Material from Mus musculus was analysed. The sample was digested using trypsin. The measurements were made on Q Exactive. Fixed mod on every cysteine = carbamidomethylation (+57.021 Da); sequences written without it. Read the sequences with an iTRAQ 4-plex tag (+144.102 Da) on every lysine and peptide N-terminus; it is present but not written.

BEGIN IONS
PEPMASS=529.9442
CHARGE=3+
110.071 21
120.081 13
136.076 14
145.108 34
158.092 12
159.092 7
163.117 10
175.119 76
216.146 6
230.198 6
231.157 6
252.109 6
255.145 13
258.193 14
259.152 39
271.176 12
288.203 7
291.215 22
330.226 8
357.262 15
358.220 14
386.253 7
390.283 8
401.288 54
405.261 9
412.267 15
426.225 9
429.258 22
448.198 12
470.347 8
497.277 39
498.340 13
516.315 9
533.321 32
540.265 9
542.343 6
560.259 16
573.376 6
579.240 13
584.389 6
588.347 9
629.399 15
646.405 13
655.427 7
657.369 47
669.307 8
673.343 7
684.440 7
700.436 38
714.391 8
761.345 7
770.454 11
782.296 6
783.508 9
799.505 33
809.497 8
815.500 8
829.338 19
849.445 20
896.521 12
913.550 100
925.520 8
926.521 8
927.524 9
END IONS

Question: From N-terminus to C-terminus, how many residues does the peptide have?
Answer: Peptide length = 11 residues.

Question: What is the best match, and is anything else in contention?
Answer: FLQLLCENHNR 98%

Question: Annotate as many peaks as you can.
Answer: 110.071 (H immonium); 120.081 (F immonium); 145.108 (cleaved tag); 158.092 (y1-NH3); 175.119 (y1); 405.261 (b2); 426.225 (y3); 533.321 (b3); 540.265 (y4); 646.405 (b4); 669.307 (y5); 829.338 (y6)